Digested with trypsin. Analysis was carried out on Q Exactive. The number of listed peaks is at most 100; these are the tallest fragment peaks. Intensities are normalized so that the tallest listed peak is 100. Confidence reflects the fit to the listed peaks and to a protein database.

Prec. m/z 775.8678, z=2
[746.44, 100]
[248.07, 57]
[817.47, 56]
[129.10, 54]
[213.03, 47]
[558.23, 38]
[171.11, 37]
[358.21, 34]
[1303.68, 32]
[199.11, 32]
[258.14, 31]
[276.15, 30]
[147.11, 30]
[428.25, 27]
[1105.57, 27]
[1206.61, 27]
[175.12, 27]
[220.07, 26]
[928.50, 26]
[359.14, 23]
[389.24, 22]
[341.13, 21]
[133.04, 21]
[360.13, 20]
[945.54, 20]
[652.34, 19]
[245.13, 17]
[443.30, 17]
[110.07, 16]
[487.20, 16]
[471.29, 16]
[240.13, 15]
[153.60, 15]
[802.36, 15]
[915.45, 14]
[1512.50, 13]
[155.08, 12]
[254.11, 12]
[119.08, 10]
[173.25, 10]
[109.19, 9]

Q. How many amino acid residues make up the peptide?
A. 13 residues in total.

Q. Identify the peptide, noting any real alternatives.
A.
* SC[+57.0215]PTC[+57.0215]QAPFLIEK, 0.99

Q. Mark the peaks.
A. 129.10 is y1-H2O, 133.04 is C(cam) immonium, 147.11 is y1, 171.11 is int(PT-CO), 199.11 is int(PT), 220.07 is a2, 245.13 is int(PF), 248.07 is b2, 258.14 is y2-H2O, 276.15 is y2, 341.13 is int(C[+57.0215]PT-H2O), 358.21 is int(PFL), 359.14 is int(C[+57.0215]PT), 360.13 is int(C[+57.0215]QA), 389.24 is y3, 471.29 is int(PFLI), 487.20 is int(PTC[+57.0215]Q), 558.23 is int(PTC[+57.0215]QA), 652.34 is y11 2+, 746.44 is y6, 817.47 is y7, 928.50 is y8-NH3, 945.54 is y8, 1105.57 is y9, 1206.61 is y10, 1303.68 is y11

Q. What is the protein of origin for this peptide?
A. DNA topoisomerase 1 (topA, A0A0K2G8P4), residues 746 to 758.